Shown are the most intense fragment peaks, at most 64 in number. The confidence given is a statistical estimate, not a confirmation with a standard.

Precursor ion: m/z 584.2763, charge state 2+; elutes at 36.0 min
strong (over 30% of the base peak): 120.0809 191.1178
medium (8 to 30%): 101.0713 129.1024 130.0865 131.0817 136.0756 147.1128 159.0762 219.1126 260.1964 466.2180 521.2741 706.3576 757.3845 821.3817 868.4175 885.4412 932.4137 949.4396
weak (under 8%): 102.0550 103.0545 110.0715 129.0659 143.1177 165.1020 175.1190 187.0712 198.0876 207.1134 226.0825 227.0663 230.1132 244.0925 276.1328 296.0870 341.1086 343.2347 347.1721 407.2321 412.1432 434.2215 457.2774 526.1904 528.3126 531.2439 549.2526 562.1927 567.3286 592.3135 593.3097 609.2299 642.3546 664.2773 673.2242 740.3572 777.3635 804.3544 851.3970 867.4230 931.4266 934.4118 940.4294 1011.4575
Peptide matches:
  AFQDNANM(ox)LK (secure)
Elemental formula: C49H78N14O17S; Theoretical neutral mass: 1166.5390 Da; Intensity explained: 73%; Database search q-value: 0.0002; Taxon: Chlorella vulgaris; Order not shown by the fragments: A1-F2
Annotation: 147.1128 = y1; 260.1964 = y2; 407.2321 = y3; 521.2741 = y4; 592.3135 = y5; 706.3576 = y6; 821.3817 = y7; 949.4396 = y8; 219.1126 = b2; 347.1721 = b3; 129.1024 = y1-18; 130.0865 = y1-17; 343.2347 = y3-64; 457.2774 = y4-64; 528.3126 = y5-64; 642.3546 = y6-64; 757.3845 = y7-64; 804.3544 = y7-17; 885.4412 = y8-64; 931.4266 = y8-18; 932.4137 = y8-17; 466.2180 = y8-18^2; 191.1178 = a2; 244.0925 = int(QD); 276.1328 = int(FQ); 101.0713 = Q immonium; 120.0809 = F immonium

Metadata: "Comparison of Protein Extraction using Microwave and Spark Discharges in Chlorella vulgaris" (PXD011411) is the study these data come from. Source organism: Chlorella vulgaris. Recorded for this sample: material: whole cells; treatment: spark discharge; extract: pellet; time: directly processed. enzyme=trypsin. Which instrument and fragmentation? Q Exactive and HCD.